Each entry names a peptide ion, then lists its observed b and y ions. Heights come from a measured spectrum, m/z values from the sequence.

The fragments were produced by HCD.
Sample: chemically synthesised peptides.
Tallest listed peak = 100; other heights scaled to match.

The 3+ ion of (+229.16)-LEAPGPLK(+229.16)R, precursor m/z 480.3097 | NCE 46
• 175.119 → 44 [y1],
• 343.254 → 39 [b1],
• 371.760 → 5 [y4++],
• 400.271 → 3 [y5++],
• 448.798 → 18 [y6++],
• 472.297 → 100 [b2],
• 484.316 → 11 [y7++],
• 532.377 → 2 [y2],
• 543.334 → 62 [b3],
• 548.837 → 4 [y8++],
• 640.387 → 7 [b4],
• 697.408 → 36 [b5],
• 799.535 → 7 [y5],
• 896.588 → 20 [y6],
• 907.545 → 3 [b7],
• 967.625 → 5 [y7],
• 1096.668 → 4 [y8]

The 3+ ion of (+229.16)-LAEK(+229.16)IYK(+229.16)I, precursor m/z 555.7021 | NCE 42
• 132.102 → 1 [y1],
• 343.254 → 100 [b1],
• 414.291 → 51 [b2],
• 450.800 → 46 [b4++],
• 489.360 → 51 [y2],
• 507.342 → 37 [b5++],
• 543.334 → 52 [b3],
• 561.886 → 29 [y5++],
• 588.873 → 32 [b6++],
• 626.407 → 18 [y6++],
• 652.423 → 80 [y3],
• 661.926 → 67 [y7++],
• 765.507 → 32 [y4],
• 767.502 → 3 [b7++],
• 900.592 → 8 [b4],
• 1013.676 → 5 [b5],
• 1176.739 → 4 [b6],
• 1322.845 → 3 [y7]

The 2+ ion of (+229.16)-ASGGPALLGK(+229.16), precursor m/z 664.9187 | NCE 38
• 301.207 → 68 [b1],
• 376.276 → 80 [y1],
• 388.239 → 42 [b2],
• 433.297 → 100 [y2],
• 445.261 → 32 [b3],
• 502.282 → 53 [b4],
• 546.381 → 71 [y3],
• 659.465 → 33 [y4],
• 670.372 → 64 [b6],
• 783.456 → 87 [b7],
• 827.555 → 34 [y6],
• 884.577 → 24 [y7],
• 896.540 → 61 [b8],
• 941.598 → 21 [y8],
• 953.562 → 17 [b9],
• 1028.630 → 35 [y9]

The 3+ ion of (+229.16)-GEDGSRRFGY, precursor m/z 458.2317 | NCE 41
• 182.081 → 33 [y1],
• 239.103 → 16 [y2],
• 287.192 → 24 [b1],
• 416.234 → 61 [b2],
• 421.717 → 43 [y7++],
• 479.230 → 4 [y8++],
• 531.261 → 100 [b3],
• 542.272 → 14 [y4],
• 543.752 → 3 [y9++],
• 588.283 → 25 [b4],
• 675.315 → 8 [b5],
• 831.416 → 4 [b6]

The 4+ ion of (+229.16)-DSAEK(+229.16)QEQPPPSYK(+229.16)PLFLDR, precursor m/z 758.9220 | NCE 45
• 175.119 → 100 [y1],
• 290.146 → 6 [y2],
• 345.197 → 38 [b1],
• 403.230 → 6 [y3],
• 432.229 → 26 [b2],
• 495.287 → 35 [b5++],
• 503.266 → 32 [b3],
• 550.298 → 13 [y4],
• 559.316 → 35 [b6++],
• 623.838 → 55 [b7++],
• 632.309 → 50 [b4],
• 640.882 → 3 [y8++],
• 663.382 → 6 [y5],
• 684.398 → 4 [y9++],
• 687.867 → 38 [b8++],
• 732.924 → 16 [y10++],
• 736.393 → 5 [b9++],
• 760.435 → 49 [y6],
• 781.451 → 16 [y11++],
• 829.977 → 4 [y12++],
• 833.446 → 8 [b11++],
• 989.567 → 7 [b5],
• 1117.625 → 7 [b6],
• 1246.668 → 7 [b7],
• 1265.707 → 1 [y17++],
• 1280.756 → 3 [y8],
• 1367.788 → 4 [y9],
• 1374.727 → 5 [b8],
• 1464.841 → 13 [y10],
• 1561.894 → 11 [y11],
• 1658.947 → 7 [y12]

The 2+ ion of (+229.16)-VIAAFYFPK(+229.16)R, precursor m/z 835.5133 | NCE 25
• 175.119 → 37 [y1],
• 329.239 → 100 [b1],
• 442.323 → 75 [b2],
• 513.360 → 63 [b3],
• 584.397 → 45 [b4],
• 629.430 → 40 [y3],
• 671.398 → 16 [y9++],
• 731.465 → 36 [b5],
• 776.498 → 26 [y4],
• 894.529 → 30 [b6],
• 939.561 → 44 [y5],
• 1041.597 → 38 [b7],
• 1086.630 → 55 [y6],
• 1157.667 → 50 [y7],
• 1228.704 → 88 [y8],
• 1341.788 → 81 [y9],
• 1495.908 → 29 [b9]

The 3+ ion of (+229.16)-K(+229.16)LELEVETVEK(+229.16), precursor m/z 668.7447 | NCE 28
• 350.760 → 6 [b2++],
• 376.276 → 24 [y1],
• 415.281 → 35 [b3++],
• 471.823 → 18 [b4++],
• 505.318 → 59 [y2],
• 536.344 → 88 [b5++],
• 585.879 → 71 [b6++],
• 604.387 → 24 [y3],
• 650.400 → 100 [b7++],
• 700.924 → 59 [b8++],
• 705.434 → 47 [y4],
• 750.458 → 24 [b9++],
• 814.979 → 12 [b10++],
• 834.477 → 29 [y5],
• 933.545 → 12 [y6],
• 1071.681 → 6 [b5]

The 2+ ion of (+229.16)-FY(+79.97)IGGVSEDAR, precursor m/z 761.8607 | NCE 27
• 175.119 → 11 [y1],
• 246.156 → 100 [y2],
• 361.183 → 9 [y3],
• 377.239 → 5 [b1],
• 490.226 → 2 [y4],
• 577.258 → 7 [y5],
• 620.268 → 6 [b2],
• 733.352 → 12 [b3],
• 790.374 → 10 [b4],
• 847.395 → 4 [b5],
• 903.453 → 2 [y9],
• 946.464 → 10 [b6],
• 1146.483 → 7 [y10],
• 1162.538 → 5 [b8],
• 1277.565 → 45 [b9],
• 1348.602 → 3 [b10]

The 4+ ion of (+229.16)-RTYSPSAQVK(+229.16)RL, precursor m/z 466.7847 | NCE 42
• 132.102 → 5 [y1],
• 193.639 → 25 [b1++],
• 244.163 → 16 [b2++],
• 288.203 → 7 [y2],
• 323.234 → 3 [y3++],
• 325.695 → 7 [b3++],
• 372.768 → 4 [y4++],
• 376.575 → 6 [y8+++],
• 386.271 → 18 [b1],
• 417.737 → 6 [b5++],
• 436.798 → 9 [y5++],
• 461.253 → 80 [b6++],
• 472.316 → 24 [y6++],
• 487.319 → 6 [b2],
• 496.772 → 53 [b7++],
• 515.832 → 72 [y7++],
• 526.312 → 31 [b10+++],
• 560.801 → 48 [b8++],
• 564.359 → 100 [y8++],
• 607.875 → 23 [y9++],
• 610.335 → 9 [b9++],
• 650.382 → 3 [b3],
• 689.406 → 9 [y10++],
• 737.414 → 8 [b4],
• 739.930 → 7 [y11++],
• 921.499 → 5 [b6],
• 992.536 → 5 [b7],
• 1030.657 → 3 [y7],
• 1120.595 → 4 [b8]

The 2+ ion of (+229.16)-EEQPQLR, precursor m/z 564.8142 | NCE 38
• 175.119 → 60 [y1],
• 288.203 → 5 [y2],
• 359.213 → 20 [b1],
• 488.255 → 40 [b2],
• 513.314 → 20 [y4],
• 616.314 → 100 [b3],
• 641.373 → 25 [y5],
• 770.416 → 20 [y6],
• 841.425 → 35 [b5],
• 954.509 → 15 [b6]

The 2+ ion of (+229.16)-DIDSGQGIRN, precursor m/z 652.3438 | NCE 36
• 133.061 → 4 [y1],
• 289.162 → 3 [y2],
• 345.197 → 42 [b1],
• 402.246 → 2 [y3],
• 458.281 → 12 [b2],
• 459.267 → 4 [y4],
• 573.308 → 95 [b3],
• 586.317 → 42 [b9++],
• 587.326 → 3 [y5],
• 660.340 → 16 [b4],
• 717.362 → 18 [b5],
• 731.379 → 100 [y7],
• 845.420 → 35 [b6],
• 846.406 → 26 [y8],
• 902.442 → 65 [b7],
• 959.490 → 42 [y9],
• 1015.526 → 21 [b8]